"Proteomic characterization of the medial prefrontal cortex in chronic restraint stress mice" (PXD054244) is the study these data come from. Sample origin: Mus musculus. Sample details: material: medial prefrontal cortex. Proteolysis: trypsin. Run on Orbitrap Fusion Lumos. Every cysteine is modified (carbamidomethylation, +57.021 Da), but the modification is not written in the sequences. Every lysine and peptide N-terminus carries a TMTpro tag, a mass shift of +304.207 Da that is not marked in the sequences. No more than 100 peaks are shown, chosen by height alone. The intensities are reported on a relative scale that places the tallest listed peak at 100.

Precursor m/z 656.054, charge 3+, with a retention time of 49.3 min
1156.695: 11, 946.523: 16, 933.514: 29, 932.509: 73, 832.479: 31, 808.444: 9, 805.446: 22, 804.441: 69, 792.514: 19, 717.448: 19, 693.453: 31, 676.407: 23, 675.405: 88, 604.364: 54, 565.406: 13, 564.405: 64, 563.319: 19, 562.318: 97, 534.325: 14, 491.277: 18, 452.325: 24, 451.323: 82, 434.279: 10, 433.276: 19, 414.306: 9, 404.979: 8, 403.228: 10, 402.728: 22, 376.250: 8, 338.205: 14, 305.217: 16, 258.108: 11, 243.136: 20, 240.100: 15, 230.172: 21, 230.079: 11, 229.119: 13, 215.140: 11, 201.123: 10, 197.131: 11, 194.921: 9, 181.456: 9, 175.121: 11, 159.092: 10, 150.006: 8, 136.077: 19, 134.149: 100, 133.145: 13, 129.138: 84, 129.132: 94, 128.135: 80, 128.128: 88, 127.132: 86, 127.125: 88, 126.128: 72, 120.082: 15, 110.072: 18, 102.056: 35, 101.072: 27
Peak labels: tag reporter 134.149 | b2 562.318 | tag reporter 129.132 | tag reporter 127.125 | tag reporter 128.128 | b3 675.405 | tag reporter 127.132 | tag reporter 129.138 | y1 451.323 | tag reporter 128.135 | b5 932.509 | tag reporter 126.128 | b4 804.441 | y2 564.405 | imm E 102.056 | y3 693.453 | b5 13C 933.514 | imm Q 101.072 | y1 13C 452.325 | b3 13C 676.407 | b4 13C 805.446 | EL internal 243.136 | y4 792.514 | b2 13C 563.319 | b1 433.276 | cleaved tag 305.217 | EQ-H2O internal 240.100 | a2 534.325 | tag reporter 133.145 | y2 13C 565.406 | EV internal 229.119 | EQ internal 258.108 | EL-CO internal 215.140 | EV-CO internal 201.123 | b1 13C 434.279
Sequence: QELEQIEVELK (99%)
Mods: only the fixed ones; Calculated mass: 1965.1280 Da; Intensity explained: 81%; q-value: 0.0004; Taxon: Mus musculus